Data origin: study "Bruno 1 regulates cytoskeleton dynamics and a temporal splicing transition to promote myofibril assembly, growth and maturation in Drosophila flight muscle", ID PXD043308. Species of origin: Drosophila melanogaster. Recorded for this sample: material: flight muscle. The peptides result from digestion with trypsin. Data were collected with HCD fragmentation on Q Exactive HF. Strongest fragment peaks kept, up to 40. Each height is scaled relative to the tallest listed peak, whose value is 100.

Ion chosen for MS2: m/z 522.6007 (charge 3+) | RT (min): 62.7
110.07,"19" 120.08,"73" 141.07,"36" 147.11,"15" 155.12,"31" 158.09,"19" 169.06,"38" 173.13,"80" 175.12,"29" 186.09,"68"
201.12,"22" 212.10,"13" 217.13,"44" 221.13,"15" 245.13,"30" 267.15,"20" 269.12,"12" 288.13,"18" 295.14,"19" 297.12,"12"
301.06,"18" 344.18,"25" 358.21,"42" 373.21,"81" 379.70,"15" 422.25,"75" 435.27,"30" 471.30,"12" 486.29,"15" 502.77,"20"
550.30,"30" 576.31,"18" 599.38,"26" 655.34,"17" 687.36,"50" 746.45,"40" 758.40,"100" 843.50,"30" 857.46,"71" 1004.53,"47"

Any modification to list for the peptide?
None.

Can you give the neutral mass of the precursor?
1564.780 Da = 3 × (m/z − 1.00728).

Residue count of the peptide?
14 residues.

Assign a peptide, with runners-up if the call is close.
{"ANAGTFFVAHDIFR": 0.99}

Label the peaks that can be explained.
  110.07 H immonium
  120.08 F immonium
  158.09 a2
  169.06 b2-17
  175.12 y1
  186.09 b2
  267.15 int(FF-28)
  295.14 int(FF)
  297.12 b4-17
  344.18 y5^2
  379.70 y6^2
  435.27 y3
  502.77 y8^2
  550.30 y4
  576.31 y9^2
  655.34 y11^2
  687.36 y5
  758.40 y6
  857.46 y7
  1004.53 y8

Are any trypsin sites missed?
None were missed.